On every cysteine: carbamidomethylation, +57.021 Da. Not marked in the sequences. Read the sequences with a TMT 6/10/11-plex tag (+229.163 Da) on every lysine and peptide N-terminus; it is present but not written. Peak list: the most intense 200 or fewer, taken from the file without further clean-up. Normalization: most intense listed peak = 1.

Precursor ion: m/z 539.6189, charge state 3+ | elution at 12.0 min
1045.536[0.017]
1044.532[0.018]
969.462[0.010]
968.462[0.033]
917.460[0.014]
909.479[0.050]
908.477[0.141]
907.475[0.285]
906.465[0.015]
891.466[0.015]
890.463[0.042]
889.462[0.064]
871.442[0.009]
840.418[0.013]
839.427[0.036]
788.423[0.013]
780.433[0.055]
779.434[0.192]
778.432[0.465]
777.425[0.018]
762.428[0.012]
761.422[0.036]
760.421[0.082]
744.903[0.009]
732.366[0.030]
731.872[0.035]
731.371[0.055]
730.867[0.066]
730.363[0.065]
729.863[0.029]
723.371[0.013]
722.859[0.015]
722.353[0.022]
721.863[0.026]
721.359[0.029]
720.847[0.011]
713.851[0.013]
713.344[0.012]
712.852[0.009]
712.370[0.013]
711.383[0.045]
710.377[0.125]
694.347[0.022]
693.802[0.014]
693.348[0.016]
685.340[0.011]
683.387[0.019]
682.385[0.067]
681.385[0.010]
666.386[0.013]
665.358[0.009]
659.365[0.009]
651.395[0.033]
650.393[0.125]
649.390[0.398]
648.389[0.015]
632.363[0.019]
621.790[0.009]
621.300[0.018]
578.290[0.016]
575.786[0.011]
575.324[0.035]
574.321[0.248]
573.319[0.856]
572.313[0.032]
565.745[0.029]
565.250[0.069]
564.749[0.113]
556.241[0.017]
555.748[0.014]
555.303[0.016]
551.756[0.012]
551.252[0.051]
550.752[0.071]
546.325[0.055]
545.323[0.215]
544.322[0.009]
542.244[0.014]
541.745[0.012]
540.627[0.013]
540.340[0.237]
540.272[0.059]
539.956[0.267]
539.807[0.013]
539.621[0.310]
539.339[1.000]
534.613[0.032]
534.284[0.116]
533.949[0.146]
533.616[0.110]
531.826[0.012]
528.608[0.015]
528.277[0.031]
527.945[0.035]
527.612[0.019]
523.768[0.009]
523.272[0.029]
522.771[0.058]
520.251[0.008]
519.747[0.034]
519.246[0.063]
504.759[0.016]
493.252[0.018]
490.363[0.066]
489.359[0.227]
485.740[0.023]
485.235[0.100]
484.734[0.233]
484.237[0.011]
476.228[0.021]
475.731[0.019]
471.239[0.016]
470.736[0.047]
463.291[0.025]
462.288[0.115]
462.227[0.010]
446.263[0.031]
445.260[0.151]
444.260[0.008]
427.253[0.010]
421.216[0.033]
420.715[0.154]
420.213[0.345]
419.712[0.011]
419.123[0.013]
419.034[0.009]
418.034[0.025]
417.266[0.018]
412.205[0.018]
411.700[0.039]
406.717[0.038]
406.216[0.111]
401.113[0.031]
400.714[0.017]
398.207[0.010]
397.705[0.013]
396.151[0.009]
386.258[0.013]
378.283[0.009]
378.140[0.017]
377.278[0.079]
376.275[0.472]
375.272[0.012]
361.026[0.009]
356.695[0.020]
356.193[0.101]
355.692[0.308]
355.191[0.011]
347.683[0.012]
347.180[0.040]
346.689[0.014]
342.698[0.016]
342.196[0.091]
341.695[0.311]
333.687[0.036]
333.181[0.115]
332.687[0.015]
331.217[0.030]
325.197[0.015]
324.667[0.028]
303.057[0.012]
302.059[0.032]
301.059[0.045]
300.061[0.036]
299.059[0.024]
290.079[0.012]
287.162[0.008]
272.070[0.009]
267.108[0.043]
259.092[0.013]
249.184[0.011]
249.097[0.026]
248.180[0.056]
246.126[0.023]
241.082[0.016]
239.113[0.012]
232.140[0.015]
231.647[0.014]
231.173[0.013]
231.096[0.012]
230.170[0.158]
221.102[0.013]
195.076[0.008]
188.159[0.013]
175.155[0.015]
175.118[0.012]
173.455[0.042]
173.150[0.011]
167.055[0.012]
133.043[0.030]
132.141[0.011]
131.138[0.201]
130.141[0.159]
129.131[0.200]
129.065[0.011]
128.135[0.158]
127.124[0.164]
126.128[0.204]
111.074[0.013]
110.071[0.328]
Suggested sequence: TNQHEECIK
Confidence in the match: 0.99
Modifications: only the fixed ones; Chemical formula: C62[13C]8H115N17[15N]2O22S; Error: -2.8 ppm; Matched intensity: 70%; Bond coverage: 8 of 8; Observed mass: 1615.835 Da; Order not shown by the fragments: none
Identified fragments:
m/z 110.07: imm. H
m/z 111.07: imm. H isotope
m/z 126.13: reporter ion
m/z 127.12: reporter ion
m/z 128.14: reporter ion
m/z 129.13: reporter ion
m/z 130.14: reporter ion
m/z 131.14: reporter ion
m/z 132.14: reporter ion isotope
m/z 133.04: imm. C(cam)
m/z 230.17: tag ion
m/z 231.10: int. EE-CO
m/z 231.17: tag ion isotope
m/z 239.11: int. HE-CO
m/z 241.08: int. EE-H2O
m/z 249.10: int. HE-H2O
m/z 259.09: int. EE
m/z 267.11: int. HE
m/z 272.07: int. EC-H2O
m/z 290.08: int. EC
m/z 325.20: y3++
m/z 331.22: b1+
m/z 346.69: b4-H2O++
m/z 347.18: b4-NH3++
m/z 347.68: b4-NH3++ isotope
m/z 355.69: b4++
m/z 356.19: b4++ isotope
m/z 356.70: b4++ 2nd isotope
m/z 376.28: y1+
m/z 377.28: y1+ isotope
m/z 378.14: int. HEE-H2O
m/z 378.28: y1+ 2nd isotope
m/z 396.15: int. HEE
m/z 401.11: int. EEC-H2O
m/z 411.70: b5-NH3++
m/z 412.21: b5-NH3++ isotope
m/z 417.27: a2+
m/z 419.12: int. EEC
m/z 420.21: b5++
m/z 420.72: b5++ isotope
m/z 421.22: b5++ 2nd isotope
m/z 427.25: b2-H2O+
m/z 445.26: b2+
m/z 446.26: b2+ isotope
m/z 475.73: b6-H2O++
m/z 484.73: b6++
m/z 485.24: b6++ isotope
m/z 485.74: b6++ 2nd isotope
m/z 489.36: y2+
m/z 490.36: y2+ isotope
m/z 522.77: y6++
m/z 523.27: y6++ isotope
m/z 533.62: parent-H2O+++
m/z 533.95: parent-NH3+++
m/z 534.28: parent-NH3+++ isotope
m/z 539.62: parent+++
m/z 539.96: parent+++ isotope
m/z 545.32: a3+
m/z 546.33: a3+ isotope
m/z 555.30: b3-H2O+
m/z 555.75: b7-H2O++
m/z 556.24: b7-NH3++
m/z 564.75: b7++
m/z 565.25: b7++ isotope
m/z 573.32: b3+
m/z 574.32: b3+ isotope
m/z 575.32: b3+ 2nd isotope
m/z 578.29: y7-NH3++
m/z 632.36: y3-NH3+
m/z 649.39: y3+
m/z 650.39: y3+ isotope
m/z 651.40: y3+ 2nd isotope
m/z 682.39: a4+
m/z 683.39: a4+ isotope
m/z 693.35: b4-NH3+
m/z 710.38: b4+
m/z 711.38: b4+ isotope
m/z 760.42: y4-H2O+
m/z 761.42: y4-H2O+ isotope
m/z 762.43: y4-H2O+ 2nd isotope
m/z 778.43: y4+
m/z 779.43: y4+ isotope
m/z 780.43: y4+ 2nd isotope
m/z 839.43: b5+
m/z 889.46: y5-H2O+
m/z 890.46: y5-H2O+ isotope
m/z 891.47: y5-H2O+ 2nd isotope
m/z 907.48: y5+
m/z 908.48: y5+ isotope
m/z 909.48: y5+ 2nd isotope
m/z 968.46: b6+
m/z 969.46: b6+ isotope
m/z 1044.53: y6+
m/z 1045.54: y6+ isotope

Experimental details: Material from Arabidopsis thaliana was analysed. Experimental condition: material: seedling. Enzyme used for proteolysis: trypsin. Mass spectrometer: Q Exactive. Fragmentation method: HCD.